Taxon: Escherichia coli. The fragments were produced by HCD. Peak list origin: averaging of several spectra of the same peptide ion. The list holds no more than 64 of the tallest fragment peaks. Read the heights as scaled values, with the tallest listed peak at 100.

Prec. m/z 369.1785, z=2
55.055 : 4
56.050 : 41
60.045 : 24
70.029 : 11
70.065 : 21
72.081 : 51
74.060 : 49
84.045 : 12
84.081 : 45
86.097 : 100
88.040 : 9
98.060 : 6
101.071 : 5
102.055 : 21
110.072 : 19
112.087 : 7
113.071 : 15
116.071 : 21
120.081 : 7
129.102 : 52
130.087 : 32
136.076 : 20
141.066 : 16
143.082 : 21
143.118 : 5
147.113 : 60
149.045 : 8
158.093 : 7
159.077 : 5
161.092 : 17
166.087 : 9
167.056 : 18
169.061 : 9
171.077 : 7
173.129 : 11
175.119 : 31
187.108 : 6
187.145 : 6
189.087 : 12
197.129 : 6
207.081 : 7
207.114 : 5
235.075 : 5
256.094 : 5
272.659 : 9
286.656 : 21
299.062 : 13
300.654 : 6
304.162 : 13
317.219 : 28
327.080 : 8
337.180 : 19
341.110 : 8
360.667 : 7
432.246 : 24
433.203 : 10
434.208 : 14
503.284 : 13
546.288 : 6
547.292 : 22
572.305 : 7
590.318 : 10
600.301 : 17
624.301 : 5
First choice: M(ox)SADGIK (99%)
Modifications: oxidation on M1 | Monoisotopic mass: 736.3425 Da | Explained intensity: 42% | Cleavages seen: 5 of 6 | Source protein: Metalloprotease LoiP (loiP, P25894) | Residues: 246-252 | Taxon: Escherichia coli | Residues whose order the peaks leave open: G5-I6
Peak labels:
y1 +K: 147.113
y3 +GI: 317.219
y4 +D: 432.246
y5 +A: 503.284
y6 +S: 590.318
b2 +M(ox)S: 235.075
y1-H2O: 129.102
y1-NH3: 130.087
y6-H2O: 572.305
y6-H2O^2+: 286.656
b2-CH4SO: 171.077
a2: 207.081
precursor-CH4SO^2+: 337.180
precursor-NH3^2+: 360.667
imm S: 60.045
imm K-NH3: 84.081
imm L/I: 86.097
imm D: 88.040